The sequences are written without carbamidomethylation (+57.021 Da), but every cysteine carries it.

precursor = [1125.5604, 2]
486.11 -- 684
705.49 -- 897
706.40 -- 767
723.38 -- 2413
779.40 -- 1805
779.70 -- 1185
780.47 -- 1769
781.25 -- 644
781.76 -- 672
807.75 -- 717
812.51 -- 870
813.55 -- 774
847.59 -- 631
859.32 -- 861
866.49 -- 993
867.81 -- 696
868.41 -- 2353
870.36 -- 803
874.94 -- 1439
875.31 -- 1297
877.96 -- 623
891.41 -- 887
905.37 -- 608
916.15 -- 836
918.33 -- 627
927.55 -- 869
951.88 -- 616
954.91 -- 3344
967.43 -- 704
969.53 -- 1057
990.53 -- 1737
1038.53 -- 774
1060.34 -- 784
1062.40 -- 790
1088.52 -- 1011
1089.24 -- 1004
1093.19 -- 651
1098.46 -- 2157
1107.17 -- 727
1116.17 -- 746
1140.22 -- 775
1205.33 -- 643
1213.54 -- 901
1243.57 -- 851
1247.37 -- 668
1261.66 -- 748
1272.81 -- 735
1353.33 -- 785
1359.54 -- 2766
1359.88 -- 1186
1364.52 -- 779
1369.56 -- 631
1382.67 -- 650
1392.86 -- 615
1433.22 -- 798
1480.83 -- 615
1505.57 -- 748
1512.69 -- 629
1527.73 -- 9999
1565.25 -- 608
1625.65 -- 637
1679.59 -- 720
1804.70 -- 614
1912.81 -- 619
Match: GAAAAPNGLPAPAESGSGGWASVVR [highly likely, 90%]
Theoretical neutral mass: 2249.1189 Da
Error: -5.6 ppm
Explained intensity: 33%
Bond coverage: 6 of 24
Organism: Prymnesium parvum
Interpreted peaks:
m/z 918.33: y9
m/z 1062.40: y11
m/z 1359.54: y14
m/z 1527.73: y16
m/z 954.91: y20++
m/z 990.53: y21++
m/z 723.38: b9
m/z 891.41: b11
m/z 705.49: b9-H2O

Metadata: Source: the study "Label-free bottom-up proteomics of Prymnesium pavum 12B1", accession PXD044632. Taxon: Prymnesium parvum. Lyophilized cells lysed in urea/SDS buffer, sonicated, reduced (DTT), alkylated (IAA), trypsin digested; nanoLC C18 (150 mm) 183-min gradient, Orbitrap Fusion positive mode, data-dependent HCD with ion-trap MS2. The digesting enzyme was trypsin. Instrument: Orbitrap Fusion; fragmentation: CID. Expect fragment mass errors of up to 0.5 m/z.